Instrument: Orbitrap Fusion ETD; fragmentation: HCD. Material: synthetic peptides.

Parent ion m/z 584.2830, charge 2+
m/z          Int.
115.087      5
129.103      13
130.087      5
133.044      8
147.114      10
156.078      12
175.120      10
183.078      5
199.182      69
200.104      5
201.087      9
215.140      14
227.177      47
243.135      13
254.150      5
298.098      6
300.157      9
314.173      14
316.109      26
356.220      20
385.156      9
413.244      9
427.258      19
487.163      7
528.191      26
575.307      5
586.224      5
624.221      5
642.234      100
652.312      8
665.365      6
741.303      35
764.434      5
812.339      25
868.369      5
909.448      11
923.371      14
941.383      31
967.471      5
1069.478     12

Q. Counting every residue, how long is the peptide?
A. 11 residues in total.

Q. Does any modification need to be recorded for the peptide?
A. Yes. Modification(s): carbamidomethylation on C10.

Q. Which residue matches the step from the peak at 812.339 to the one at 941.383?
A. With a residue mass of 129.043, glutamate (E) matches the gap of 129.044.

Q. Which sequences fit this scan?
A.
1. LLEAVGGPDC(cam)H (99%)

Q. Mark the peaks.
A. 133.044 is immonium C(cam) | 156.078 is y1 | 183.078 is int. EA-H2O | 199.182 is a2 | 201.087 is int. EA | 215.140 is int. LE-CO | 227.177 is b2 | 243.135 is int. LE | 298.098 is y2-H2O | 300.157 is int. EAV | 314.173 is int. LEA | 316.109 is y2 | 356.220 is b3 | 413.244 is int. LEAV | 427.258 is b4 | 528.191 is y4 | 624.221 is y6-H2O | 642.234 is y6 | 741.303 is y7 | 812.339 is y8 | 923.371 is y9-H2O | 941.383 is y9